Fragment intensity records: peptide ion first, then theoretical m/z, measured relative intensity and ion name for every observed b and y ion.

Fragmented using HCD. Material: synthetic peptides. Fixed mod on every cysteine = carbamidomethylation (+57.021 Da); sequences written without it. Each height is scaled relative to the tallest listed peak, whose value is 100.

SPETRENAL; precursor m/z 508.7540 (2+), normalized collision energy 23
-----
<peak mz="132.102" i="18"/> [y1]
<peak mz="185.092" i="26"/> [b2]
<peak mz="203.139" i="16"/> [y2]
<peak mz="314.135" i="13"/> [b3]
<peak mz="407.688" i="24"/> [b7²⁺]
<peak mz="415.182" i="3"/> [b4]
<peak mz="416.712" i="5"/> [y7²⁺]
<peak mz="443.207" i="95"/> [b8²⁺]
<peak mz="465.238" i="100"/> [y8²⁺]
<peak mz="571.283" i="5"/> [b5]
<peak mz="602.326" i="11"/> [y5]
<peak mz="700.326" i="5"/> [b6]
<peak mz="703.373" i="29"/> [y6]
<peak mz="814.369" i="24"/> [b7]
<peak mz="832.416" i="42"/> [y7]
<peak mz="885.406" i="29"/> [b8]
<peak mz="929.469" i="3"/> [y8]
-----

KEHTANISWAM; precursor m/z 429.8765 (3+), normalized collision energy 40
-----
<peak mz="150.058" i="100"/> [y1]
<peak mz="221.095" i="12"/> [y2]
<peak mz="258.145" i="3"/> [b2]
<peak mz="284.148" i="1"/> [b5²⁺]
<peak mz="341.169" i="10"/> [b6²⁺]
<peak mz="395.204" i="7"/> [b3]
<peak mz="397.711" i="4"/> [b7²⁺]
<peak mz="407.175" i="1"/> [y3]
<peak mz="441.227" i="3"/> [b8²⁺]
<peak mz="496.251" i="3"/> [b4]
<peak mz="567.289" i="5"/> [b5]
<peak mz="681.331" i="16"/> [b6]
<peak mz="794.416" i="4"/> [b7]
<peak mz="881.448" i="6"/> [b8]
-----

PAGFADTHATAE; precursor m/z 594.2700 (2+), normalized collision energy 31
-----
<peak mz="148.060" i="37"/> [y1]
<peak mz="169.097" i="100"/> [b2]
<peak mz="219.098" i="32"/> [y2]
<peak mz="226.119" i="56"/> [b3]
<peak mz="320.145" i="10"/> [y3]
<peak mz="373.187" i="21"/> [b4]
<peak mz="391.182" i="7"/> [y4]
<peak mz="399.182" i="52"/> [b8²⁺]
<peak mz="434.701" i="47"/> [b9²⁺]
<peak mz="444.224" i="12"/> [b5]
<peak mz="485.225" i="68"/> [b10²⁺]
<peak mz="510.225" i="5"/> [y10²⁺]
<peak mz="520.743" i="24"/> [b11²⁺]
<peak mz="528.241" i="20"/> [y5]
<peak mz="559.251" i="23"/> [b6]
<peak mz="629.289" i="33"/> [y6]
<peak mz="660.299" i="6"/> [b7]
<peak mz="744.316" i="19"/> [y7]
<peak mz="797.358" i="25"/> [b8]
<peak mz="815.353" i="34"/> [y8]
<peak mz="868.395" i="20"/> [b9]
<peak mz="962.421" i="16"/> [y9]
<peak mz="969.442" i="6"/> [b10]
<peak mz="1019.443" i="70"/> [y10]
<peak mz="1090.480" i="49"/> [y11]
-----

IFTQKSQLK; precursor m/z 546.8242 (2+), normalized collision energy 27
-----
<peak mz="147.113" i="15"/> [y1]
<peak mz="260.197" i="10"/> [y2]
<peak mz="261.160" i="36"/> [b2]
<peak mz="362.207" i="5"/> [b3]
<peak mz="416.748" i="64"/> [y7²⁺]
<peak mz="475.287" i="18"/> [y4]
<peak mz="490.282" i="79"/> [y8²⁺]
<peak mz="603.382" i="18"/> [y5]
<peak mz="731.441" i="18"/> [y6]
<peak mz="832.489" i="100"/> [y7]
<peak mz="946.536" i="10"/> [b8]
<peak mz="979.557" i="15"/> [y8]
-----

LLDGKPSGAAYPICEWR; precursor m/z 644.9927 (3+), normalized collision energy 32
-----
<peak mz="175.119" i="9"/> [y1]
<peak mz="227.175" i="10"/> [b2]
<peak mz="325.639" i="1"/> [y4²⁺]
<peak mz="342.202" i="2"/> [b3]
<peak mz="361.198" i="14"/> [y2]
<peak mz="382.181" i="1"/> [y5²⁺]
<peak mz="420.235" i="2"/> [b9²⁺]
<peak mz="430.708" i="36"/> [y6²⁺]
<peak mz="490.241" i="5"/> [y3]
<peak mz="512.239" i="4"/> [y7²⁺]
<peak mz="527.319" i="3"/> [b5]
<peak mz="624.372" i="1"/> [b6]
<peak mz="650.271" i="38"/> [y4]
<peak mz="703.830" i="2"/> [y12²⁺]
<peak mz="763.356" i="20"/> [y5]
<peak mz="767.877" i="2"/> [y13²⁺]
<peak mz="768.425" i="2"/> [b8]
<peak mz="796.388" i="2"/> [y14²⁺]
<peak mz="839.462" i="9"/> [b9]
<peak mz="853.901" i="5"/> [y15²⁺]
<peak mz="860.408" i="100"/> [y6]
<peak mz="910.499" i="34"/> [b10]
<peak mz="1023.472" i="8"/> [y7]
<peak mz="1073.563" i="9"/> [b11]
<peak mz="1094.509" i="3"/> [y8]
<peak mz="1165.546" i="1"/> [y9]
<peak mz="1222.567" i="1"/> [y10]
<peak mz="1309.599" i="1"/> [y11]
<peak mz="1406.652" i="10"/> [y12]
-----

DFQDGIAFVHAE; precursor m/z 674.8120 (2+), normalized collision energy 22
-----
<peak mz="148.060" i="8"/> [y1]
<peak mz="219.098" i="9"/> [y2]
<peak mz="263.103" i="29"/> [b2]
<peak mz="356.156" i="34"/> [y3]
<peak mz="391.161" i="25"/> [b3]
<peak mz="455.225" i="23"/> [y4]
<peak mz="506.188" i="20"/> [b4]
<peak mz="543.764" i="56"/> [y10²⁺]
<peak mz="563.210" i="19"/> [b5]
<peak mz="602.293" i="47"/> [y5]
<peak mz="617.299" i="4"/> [y11²⁺]
<peak mz="673.330" i="100"/> [y6]
<peak mz="676.294" i="28"/> [b6]
<peak mz="747.331" i="13"/> [b7]
<peak mz="786.414" i="11"/> [y7]
<peak mz="843.436" i="29"/> [y8]
<peak mz="894.399" i="4"/> [b8]
<peak mz="958.463" i="41"/> [y9]
<peak mz="993.468" i="4"/> [b9]
<peak mz="1086.521" i="9"/> [y10]
-----

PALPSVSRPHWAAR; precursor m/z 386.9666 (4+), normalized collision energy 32
-----
<peak mz="169.097" i="41"/> [b2]
<peak mz="175.119" i="19"/> [y1]
<peak mz="246.156" i="6"/> [y2]
<peak mz="282.181" i="19"/> [b3]
<peak mz="317.193" i="25"/> [y3]
<peak mz="369.196" i="5"/> [y6²⁺]
<peak mz="379.234" i="2"/> [b4]
<peak mz="421.895" i="28"/> [y11³⁺]
<peak mz="447.246" i="2"/> [y7²⁺]
<peak mz="466.266" i="5"/> [b5]
<peak mz="490.762" i="37"/> [y8²⁺]
<peak mz="503.272" i="18"/> [y4]
<peak mz="540.297" i="32"/> [y9²⁺]
<peak mz="583.812" i="100"/> [y10²⁺]
<peak mz="632.339" i="70"/> [y11²⁺]
<peak mz="640.331" i="2"/> [y5]
<peak mz="737.384" i="19"/> [y6]
<peak mz="808.468" i="2"/> [b8]
-----

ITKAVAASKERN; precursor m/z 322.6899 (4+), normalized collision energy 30
-----
<peak mz="133.061" i="3"/> [y1]
<peak mz="273.653" i="13"/> [y4²⁺]
<peak mz="289.162" i="20"/> [y2]
<peak mz="317.169" i="38"/> [y5²⁺]
<peak mz="352.688" i="41"/> [y6²⁺]
<peak mz="358.540" i="6"/> [y10³⁺]
<peak mz="388.206" i="86"/> [y7²⁺]
<peak mz="392.223" i="6"/> [y11³⁺]
<peak mz="414.271" i="5"/> [b4]
<peak mz="418.204" i="74"/> [y3]
<peak mz="437.741" i="27"/> [y8²⁺]
<peak mz="473.259" i="78"/> [y9²⁺]
<peak mz="537.307" i="14"/> [y10²⁺]
<peak mz="546.299" i="38"/> [y4]
<peak mz="633.331" i="87"/> [y5]
<peak mz="704.369" i="52"/> [y6]
<peak mz="775.406" i="100"/> [y7]
<peak mz="874.474" i="10"/> [y8]
<peak mz="945.511" i="4"/> [y9]
-----

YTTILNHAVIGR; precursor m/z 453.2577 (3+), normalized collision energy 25
-----
<peak mz="232.140" i="3"/> [y2]
<peak mz="265.118" i="17"/> [b2]
<peak mz="326.698" i="6"/> [y6²⁺]
<peak mz="345.224" i="6"/> [y3]
<peak mz="383.720" i="10"/> [y7²⁺]
<peak mz="440.262" i="32"/> [y8²⁺]
<peak mz="444.293" i="11"/> [y4]
<peak mz="496.804" i="22"/> [y9²⁺]
<peak mz="515.330" i="12"/> [y5]
<peak mz="547.327" i="100"/> [y10²⁺]
<peak mz="597.851" i="41"/> [y11²⁺]
<peak mz="652.389" i="7"/> [y6]
<peak mz="766.432" i="7"/> [y7]
<peak mz="879.516" i="6"/> [y8]
-----

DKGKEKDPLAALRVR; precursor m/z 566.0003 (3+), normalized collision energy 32
-----
<peak mz="175.119" i="6"/> [y1]
<peak mz="244.129" i="6"/> [b2]
<peak mz="301.151" i="3"/> [b3]
<peak mz="429.246" i="3"/> [b4]
<peak mz="448.295" i="100"/> [y8²⁺]
<peak mz="505.809" i="5"/> [y9²⁺]
<peak mz="558.288" i="8"/> [b5]
<peak mz="569.856" i="12"/> [y10²⁺]
<peak mz="614.410" i="2"/> [y5]
<peak mz="634.378" i="25"/> [y11²⁺]
<peak mz="685.447" i="3"/> [y6]
<peak mz="686.383" i="3"/> [b6]
<peak mz="698.425" i="8"/> [y12²⁺]
<peak mz="726.936" i="42"/> [y13²⁺]
<peak mz="801.410" i="11"/> [b7]
<peak mz="895.584" i="5"/> [y8]
-----

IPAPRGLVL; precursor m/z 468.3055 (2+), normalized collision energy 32
-----
<peak mz="132.102" i="20"/> [y1]
<peak mz="211.144" i="10"/> [b2]
<peak mz="231.170" i="5"/> [y2]
<peak mz="282.181" i="3"/> [b3]
<peak mz="296.682" i="12"/> [b6²⁺]
<peak mz="327.719" i="4"/> [y6²⁺]
<peak mz="402.758" i="1"/> [b8²⁺]
<peak mz="411.763" i="100"/> [y8²⁺]
<peak mz="557.377" i="2"/> [y5]
<peak mz="592.357" i="22"/> [b6]
<peak mz="654.430" i="99"/> [y6]
<peak mz="705.441" i="6"/> [b7]
<peak mz="725.467" i="64"/> [y7]
<peak mz="804.509" i="8"/> [b8]
<peak mz="822.520" i="89"/> [y8]
-----

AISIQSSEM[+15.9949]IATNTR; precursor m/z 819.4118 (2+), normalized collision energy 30
-----
<peak mz="175.119" i="7"/> [y1]
<peak mz="185.128" i="35"/> [b2]
<peak mz="272.160" i="56"/> [b3]
<peak mz="276.167" i="12"/> [y2]
<peak mz="385.245" i="11"/> [b4]
<peak mz="390.210" i="20"/> [y3]
<peak mz="491.257" i="44"/> [y4]
<peak mz="513.303" i="5"/> [b5]
<peak mz="562.294" i="60"/> [y5]
<peak mz="600.335" i="4"/> [b6]
<peak mz="627.293" i="11"/> [y11²⁺]
<peak mz="675.378" i="26"/> [y6]
<peak mz="683.835" i="4"/> [y12²⁺]
<peak mz="822.414" i="21"/> [y7]
<peak mz="951.456" i="21"/> [y8]
<peak mz="963.445" i="5"/> [b9]
<peak mz="1038.488" i="43"/> [y9]
<peak mz="1076.529" i="2"/> [b10]
<peak mz="1125.521" i="100"/> [y10]
<peak mz="1253.579" i="57"/> [y11]
<peak mz="1366.663" i="4"/> [y12]
<peak mz="1453.695" i="13"/> [y13]
-----